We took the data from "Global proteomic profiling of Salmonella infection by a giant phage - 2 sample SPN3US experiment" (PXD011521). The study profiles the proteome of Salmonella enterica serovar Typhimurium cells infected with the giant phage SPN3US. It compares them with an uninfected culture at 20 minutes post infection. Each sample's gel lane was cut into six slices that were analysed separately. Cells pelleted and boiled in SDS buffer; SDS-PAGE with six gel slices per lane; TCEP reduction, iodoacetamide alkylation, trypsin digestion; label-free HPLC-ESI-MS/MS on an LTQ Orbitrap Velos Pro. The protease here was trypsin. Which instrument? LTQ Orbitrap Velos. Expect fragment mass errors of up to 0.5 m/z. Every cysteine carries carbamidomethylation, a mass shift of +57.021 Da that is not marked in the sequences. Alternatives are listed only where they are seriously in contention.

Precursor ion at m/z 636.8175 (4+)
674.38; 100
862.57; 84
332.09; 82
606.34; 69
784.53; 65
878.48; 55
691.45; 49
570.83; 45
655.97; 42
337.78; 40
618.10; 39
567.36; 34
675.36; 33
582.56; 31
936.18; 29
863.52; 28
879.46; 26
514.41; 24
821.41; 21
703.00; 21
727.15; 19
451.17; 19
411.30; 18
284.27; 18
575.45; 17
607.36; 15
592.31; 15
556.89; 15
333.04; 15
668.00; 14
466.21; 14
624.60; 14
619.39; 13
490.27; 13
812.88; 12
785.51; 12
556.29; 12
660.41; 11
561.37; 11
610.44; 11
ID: SGIAHTMEEALAVAADVGYPCIIR
Chance of being right: 0.99
Theoretical neutral mass: 2543.2512 Da
Backbone bonds with an ion: 12 of 23
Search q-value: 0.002
Observed mass: 2543.241 Da
Order not shown by the fragments: S1-H5, M7-A10, Y19-P20, C21-R24
Labelled peaks:
mz,ion
862.57,b18^2+
606.34,b12^2+
784.53,b16^2+
878.48,y7
691.45,b14^2+
570.83,b11^2+
655.97,b13^2+
618.10,y11^2+
567.36,b6
582.56,y10^2+
879.46,y7 isotope
514.41,b10^2+
821.41,y6
703.00,y13^2+
727.15,b15^2+
411.30,y6^2+
284.27,b6^2+
466.21,b5
561.37,y4